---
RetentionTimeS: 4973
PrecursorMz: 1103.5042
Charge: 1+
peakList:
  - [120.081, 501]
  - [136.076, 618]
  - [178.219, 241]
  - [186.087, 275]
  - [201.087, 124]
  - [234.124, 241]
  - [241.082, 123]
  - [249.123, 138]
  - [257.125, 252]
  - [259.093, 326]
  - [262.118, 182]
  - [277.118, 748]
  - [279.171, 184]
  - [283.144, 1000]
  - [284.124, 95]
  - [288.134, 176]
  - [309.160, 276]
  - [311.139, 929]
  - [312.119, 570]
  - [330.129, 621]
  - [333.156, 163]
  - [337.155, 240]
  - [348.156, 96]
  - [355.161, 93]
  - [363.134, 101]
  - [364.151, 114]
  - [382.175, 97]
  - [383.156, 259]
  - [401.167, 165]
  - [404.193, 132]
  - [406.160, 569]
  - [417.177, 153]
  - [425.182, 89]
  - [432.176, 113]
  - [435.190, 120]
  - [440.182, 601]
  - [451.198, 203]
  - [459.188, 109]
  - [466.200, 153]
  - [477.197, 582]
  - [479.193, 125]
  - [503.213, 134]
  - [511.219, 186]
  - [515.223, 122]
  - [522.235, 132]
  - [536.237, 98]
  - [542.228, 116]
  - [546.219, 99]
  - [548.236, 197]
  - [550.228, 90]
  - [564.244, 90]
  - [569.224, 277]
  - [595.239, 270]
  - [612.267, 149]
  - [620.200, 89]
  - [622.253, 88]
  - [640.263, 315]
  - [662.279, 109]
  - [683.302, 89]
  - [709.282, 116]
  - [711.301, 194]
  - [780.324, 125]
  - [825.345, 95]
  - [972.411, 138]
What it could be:
  YFEEAANFL, probability 99%
Molecular formula: C53H70N10O16
Share of listed intensity explained: 54%
Bonds covered: 7 of 8
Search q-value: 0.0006
From protein: Bile acid-CoA:amino acid N-acyltransferase (BAAT, Q14032)
Position in protein: 210-218
Organism: Homo sapiens
Neutral mass: 1102.497 Da
Order not shown by the fragments: Y1-F2
Labelled peaks:
- 120.081: immonium F
- 136.076: immonium Y
- 257.125: internal AAN
- 279.171: y2
- 283.144: a2
- 311.139: b2
- 312.119: internal EEA-H2O
- 330.129: internal EEA
- 333.156: internal ANF
- 401.167: internal EEAA
- 404.193: internal AANF
- 406.160: internal FEE
- 440.182: b3
- 477.197: internal FEEA
- 569.224: b4
- 612.267: a5
- 622.253: b5-H2O
- 640.263: b5
- 683.302: a6
- 711.301: b6
- 825.345: b7
- 972.411: b8

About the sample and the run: In terms of species, the sample is from Homo sapiens. Conditions of this sample: extract: HLA-I bound peptides (immunoprecipitation). Protease: none. Measured on Orbitrap Fusion Lumos (HCD).